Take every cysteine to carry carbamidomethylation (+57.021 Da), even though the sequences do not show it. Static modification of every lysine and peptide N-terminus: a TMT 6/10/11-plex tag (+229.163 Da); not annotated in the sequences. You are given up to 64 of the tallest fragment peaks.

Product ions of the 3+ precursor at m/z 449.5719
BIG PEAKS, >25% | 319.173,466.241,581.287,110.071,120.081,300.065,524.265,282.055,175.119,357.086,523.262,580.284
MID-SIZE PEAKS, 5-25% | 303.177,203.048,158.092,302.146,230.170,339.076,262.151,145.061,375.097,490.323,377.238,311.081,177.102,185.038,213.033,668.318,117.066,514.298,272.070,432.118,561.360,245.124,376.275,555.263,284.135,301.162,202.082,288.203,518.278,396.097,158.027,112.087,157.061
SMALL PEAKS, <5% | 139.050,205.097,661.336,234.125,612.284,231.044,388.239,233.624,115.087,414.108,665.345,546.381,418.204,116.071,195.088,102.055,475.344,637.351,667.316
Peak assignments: 175.119: y1, 303.177: y2, 418.204: y3, 555.263: y4, 612.284: y5, 377.238: b1, 490.323: b2, 561.360: b3, 158.092: y1-NH3, 110.071: imm. H, 112.087: imm. R-NH3, 120.081: imm. F, 230.170: cleaved tag
Top hit: FLASSGHDQR
ID confidence: high
Formula: C55[13C]4H92N17[15N]O18
Mass error: -0.2 ppm
Share of listed intensity explained: 24%
Species: Homo sapiens
Residues whose order the peaks leave open: none

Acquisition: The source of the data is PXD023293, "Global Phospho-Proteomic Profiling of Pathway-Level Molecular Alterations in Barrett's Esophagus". Biological source: Homo sapiens. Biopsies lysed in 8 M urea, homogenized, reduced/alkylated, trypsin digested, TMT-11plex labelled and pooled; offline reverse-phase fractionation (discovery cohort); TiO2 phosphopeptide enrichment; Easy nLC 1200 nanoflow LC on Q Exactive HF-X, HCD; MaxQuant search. The sample: material: esophageal biopsy; multiplexed: Barrett's esophagus, paired adjacent normal and non-Barrett's control biopsies. The digestion used trypsin. The peptides were measured on Q Exactive HF-X. Fragments with a clear isotope pattern were recalculated as singly charged ions.